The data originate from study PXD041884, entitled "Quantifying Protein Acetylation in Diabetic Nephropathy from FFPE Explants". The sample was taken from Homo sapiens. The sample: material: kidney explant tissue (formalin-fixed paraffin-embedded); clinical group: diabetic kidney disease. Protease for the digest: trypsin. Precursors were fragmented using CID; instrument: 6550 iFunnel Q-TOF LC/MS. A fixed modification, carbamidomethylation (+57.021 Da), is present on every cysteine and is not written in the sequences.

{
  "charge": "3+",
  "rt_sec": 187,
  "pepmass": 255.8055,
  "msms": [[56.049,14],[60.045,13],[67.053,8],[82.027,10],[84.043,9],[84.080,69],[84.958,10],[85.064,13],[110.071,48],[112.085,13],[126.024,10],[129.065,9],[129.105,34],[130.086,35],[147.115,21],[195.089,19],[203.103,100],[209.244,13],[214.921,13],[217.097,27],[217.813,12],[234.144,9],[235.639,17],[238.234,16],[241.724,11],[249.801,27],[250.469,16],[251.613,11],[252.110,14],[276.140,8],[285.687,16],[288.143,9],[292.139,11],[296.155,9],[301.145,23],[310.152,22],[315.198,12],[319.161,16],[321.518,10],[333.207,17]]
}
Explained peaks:
  147.12 y1 +K
  333.21 y3 +SV
  235.64 y4++ +H
  195.09 b2 +HG
  217.10 b4++ +TH
  310.15 b6++ +SV
  130.09 y1-NH3
  315.20 y3-H2O
  251.61 b5-H2O++
  301.15 b6-H2O++
  249.80 precursor-H2O+++
  60.05 Imm-S
  84.08 Imm-K-NH3
  110.07 Imm-H
Assignment: HGTHSVK [high]
Monoisotopic mass: 764.3929 Da; Precursor error: +2.3 ppm; Backbone bonds with an ion: 4 of 6; Measured neutral mass: 764.395 Da; Residues the ladder does not order: H1-G2, S5-V6